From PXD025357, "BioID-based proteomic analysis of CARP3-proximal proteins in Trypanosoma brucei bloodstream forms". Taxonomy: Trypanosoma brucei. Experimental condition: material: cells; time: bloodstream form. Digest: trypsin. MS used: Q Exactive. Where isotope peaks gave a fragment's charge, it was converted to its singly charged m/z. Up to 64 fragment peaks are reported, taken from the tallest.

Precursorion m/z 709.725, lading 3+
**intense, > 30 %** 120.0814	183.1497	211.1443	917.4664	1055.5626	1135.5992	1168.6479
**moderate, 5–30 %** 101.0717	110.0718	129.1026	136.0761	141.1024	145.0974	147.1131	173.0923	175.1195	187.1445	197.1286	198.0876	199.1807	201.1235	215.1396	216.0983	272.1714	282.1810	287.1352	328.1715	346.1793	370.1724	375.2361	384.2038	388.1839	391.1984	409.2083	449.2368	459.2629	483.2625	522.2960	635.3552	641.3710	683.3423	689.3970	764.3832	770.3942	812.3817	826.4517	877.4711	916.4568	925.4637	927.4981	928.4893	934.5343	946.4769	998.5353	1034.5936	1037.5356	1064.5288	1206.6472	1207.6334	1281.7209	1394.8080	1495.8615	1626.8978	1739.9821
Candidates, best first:
1. TANTLMTLIIGATHSQVSIR (very strong, 99%)
Modified residues: none; Monoisotopic mass: 2126.1518 Da; Bonds covered: 15 of 19; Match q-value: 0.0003; Protein: NAD-dependent epimerase/dehydratase domain-containing protein (Tb04.2L9.850, Q581S7); Taxon: Trypanosoma brucei; Observed mass: 2126.153 Da; Stretches of unproven order: T1-A2, S15-V17, S18-I19
Marked peaks:
101.0717	imm. Q
110.0718	imm. H
145.0974	a2
173.0923	b2
175.1195	y1
187.1445	int. TL-CO
197.1286	int. TL-H2O
198.0876	int. NT-H2O
201.1235	int. SI
215.1396	int. TL
216.0983	int. NT
287.1352	b3
328.1715	int. TLM-H2O
346.1793	int. TLM
370.1724	b4-H2O
375.2361	y3
388.1839	b4
459.2629	int. LMTL
483.2625	b5-H2O
641.3710	y12++
689.3970	y6
826.4517	y7
927.4981	y8
998.5353	y9
1037.5356	y10-H2O
1055.5626	y10
1168.6479	y11
1281.7209	y12
1394.8080	y13
1495.8615	y14
1626.8978	y15
1739.9821	y16